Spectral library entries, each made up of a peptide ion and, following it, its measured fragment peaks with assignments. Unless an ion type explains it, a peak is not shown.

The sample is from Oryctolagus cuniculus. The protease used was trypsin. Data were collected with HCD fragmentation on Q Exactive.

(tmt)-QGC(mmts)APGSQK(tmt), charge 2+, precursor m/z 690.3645
(230.170; 999) "tag ion"
(330.233; 240) "a1"
(358.228; 248) "b1"
(376.275; 287) "y1"
(415.250; 99) "b2"
(536.252; 157) "a3"
(564.246; 233) "b3"
(591.365; 87) "y3"
(607.288; 185) "a4"
(635.283; 212) "b4"
(648.386; 70) "y4"
(681.853; 94) "precursor-NH3 2+"
(745.441; 487) "y5"
(1022.493; 167) "y8"
ID confidence: very high, 99%

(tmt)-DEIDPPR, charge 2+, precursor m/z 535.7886
(157.108; 51) "y1-H2O"
(175.119; 857) "y1"
(230.170; 260) "tag ion"
(255.145; 178) "y2-NH3"
(272.171; 147) "y2"
(345.197; 103) "b1"
(351.214; 136) "y3-H2O"
(352.198; 70) "y3-NH3"
(369.224; 999) "y3"
(446.245; 203) "a2"
(474.238; 183) "b2"
(559.328; 58) "a3"
(587.324; 70) "b3"
(702.351; 432) "b4"
ID confidence: very high, 99%

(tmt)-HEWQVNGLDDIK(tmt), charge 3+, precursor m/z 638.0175
(101.071; 294) "Q immonium"
(102.055; 73) "E immonium"
(143.118; 67) "int GL-CO"
(159.092; 668) "W immonium"
(171.113; 68) "int GL"
(172.071; 160) "int NG"
(230.170; 868) "tag ion"
(339.235; 79) "a1"
(341.679; 309) "b3 2+"
(367.229; 382) "b1"
(376.275; 999) "y1"
(396.703; 91) "b4-H2O 2+"
(405.708; 742) "b4 2+"
(455.244; 58) "b5 2+"
(468.276; 67) "a2"
(489.359; 407) "y2"
(496.271; 931) "b2"
(604.385; 231) "y3"
(654.354; 143) "a3"
(682.351; 483) "b3"
(701.405; 64) "y4-H2O"
(719.413; 514) "y4"
(782.413; 83) "a4"
(810.410; 392) "b4"
(889.516; 152) "y6"
(1003.564; 124) "y7"
ID confidence: very high, 99%